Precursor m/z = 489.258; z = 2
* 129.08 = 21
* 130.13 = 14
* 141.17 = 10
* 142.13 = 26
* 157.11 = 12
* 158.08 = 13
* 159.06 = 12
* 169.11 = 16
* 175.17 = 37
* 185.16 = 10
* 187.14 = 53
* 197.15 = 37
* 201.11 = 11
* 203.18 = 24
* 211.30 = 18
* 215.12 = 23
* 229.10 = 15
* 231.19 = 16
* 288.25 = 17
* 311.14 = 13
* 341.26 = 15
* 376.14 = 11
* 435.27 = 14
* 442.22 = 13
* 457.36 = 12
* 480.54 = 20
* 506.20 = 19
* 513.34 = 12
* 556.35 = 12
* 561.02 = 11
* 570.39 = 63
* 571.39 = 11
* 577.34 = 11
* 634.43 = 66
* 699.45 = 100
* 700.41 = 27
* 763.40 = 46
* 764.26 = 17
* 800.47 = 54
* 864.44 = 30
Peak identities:
y1-H2O	157.11
y1-NH3	158.08
y1	175.17
a2	187.14
b2-H2O	197.15
b2	215.12
y2	288.25
y3	435.27
precursor-H2O²⁺	480.54
y4	506.20
y5	577.34
y6	634.43
y7	763.40
y7 M+1	764.26
y8	864.44
Interpretation: ITEGAAM(+15.99)IR (99%)
PTMs: oxidation on M7; Chemical formula: C40H72N12O14S; Monoisotopic mass: 976.5012 Da; Matched intensity: 43%; Protein match: Pyridoxal 5'-phosphate synthase subunit PdxS (pdxS, A0QWG8)

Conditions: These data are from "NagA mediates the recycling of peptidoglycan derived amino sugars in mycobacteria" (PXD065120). Origin (species): Mycolicibacterium smegmatis. Digestion enzyme: trypsin. Which instrument? Orbitrap Fusion. Fragment masses are of low resolution, good to about 0.5 m/z.